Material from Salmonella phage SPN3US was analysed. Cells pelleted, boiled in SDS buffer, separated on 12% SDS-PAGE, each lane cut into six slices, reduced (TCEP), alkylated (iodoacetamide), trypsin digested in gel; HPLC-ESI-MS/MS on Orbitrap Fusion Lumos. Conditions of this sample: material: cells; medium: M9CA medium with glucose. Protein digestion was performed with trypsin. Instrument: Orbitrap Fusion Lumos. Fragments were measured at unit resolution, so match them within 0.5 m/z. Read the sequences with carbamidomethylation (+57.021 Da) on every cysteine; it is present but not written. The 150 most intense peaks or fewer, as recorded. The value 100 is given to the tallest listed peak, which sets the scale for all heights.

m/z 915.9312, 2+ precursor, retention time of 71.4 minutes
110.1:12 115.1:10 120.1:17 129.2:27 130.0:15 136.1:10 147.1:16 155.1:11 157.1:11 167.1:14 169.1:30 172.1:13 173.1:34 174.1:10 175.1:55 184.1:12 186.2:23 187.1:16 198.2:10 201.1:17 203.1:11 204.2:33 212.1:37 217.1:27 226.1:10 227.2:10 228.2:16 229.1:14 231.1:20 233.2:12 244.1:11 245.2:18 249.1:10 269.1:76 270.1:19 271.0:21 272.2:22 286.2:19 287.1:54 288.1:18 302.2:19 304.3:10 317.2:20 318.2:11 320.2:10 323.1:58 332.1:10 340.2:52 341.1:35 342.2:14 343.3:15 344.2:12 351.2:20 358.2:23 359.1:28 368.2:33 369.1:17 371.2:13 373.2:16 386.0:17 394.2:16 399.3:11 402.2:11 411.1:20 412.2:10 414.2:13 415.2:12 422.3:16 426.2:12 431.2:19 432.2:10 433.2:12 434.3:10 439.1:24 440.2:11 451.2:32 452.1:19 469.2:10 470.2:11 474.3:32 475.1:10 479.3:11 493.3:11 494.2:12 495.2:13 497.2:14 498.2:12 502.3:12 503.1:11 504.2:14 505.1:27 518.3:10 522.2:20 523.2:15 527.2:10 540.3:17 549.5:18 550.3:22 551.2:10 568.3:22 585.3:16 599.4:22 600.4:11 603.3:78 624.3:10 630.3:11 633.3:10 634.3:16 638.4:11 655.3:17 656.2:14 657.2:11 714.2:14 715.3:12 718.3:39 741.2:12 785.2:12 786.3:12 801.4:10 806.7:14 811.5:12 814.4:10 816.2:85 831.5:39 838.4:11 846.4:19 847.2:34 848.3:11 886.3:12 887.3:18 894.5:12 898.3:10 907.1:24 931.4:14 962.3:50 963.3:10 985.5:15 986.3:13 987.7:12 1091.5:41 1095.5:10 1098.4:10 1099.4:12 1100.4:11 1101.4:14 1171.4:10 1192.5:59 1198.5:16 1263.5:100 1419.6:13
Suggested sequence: EAPNGVATEMLDEGLER - 0.99
Formula: C75H123N21O30S; Calculated monoisotopic mass: 1829.8465 Da; Error: +0.7 ppm; Bonds covered: 13 of 16; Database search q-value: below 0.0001; Observed mass: 1829.848 Da
Marked peaks:
y1-H2O	157.1
a2	173.1
y1	175.1
b2	201.1
y2-NH3	287.1
y2	304.3
b4-H2O	394.2
b4	412.2
b5-H2O	451.2
b5	469.2
y4	474.3
y4 iso1	475.1
a6	540.3
b6-H2O	550.3
b6	568.3
y5-H2O	585.3
y5	603.3
y6	718.3
y7-NH3	814.4
y15²⁺	816.2
y7	831.5
p-H2O²⁺	907.1
y8	962.3
y8 iso1	963.3
y9	1091.5
b11-H2O	1095.5
y10	1192.5
y11	1263.5
y13	1419.6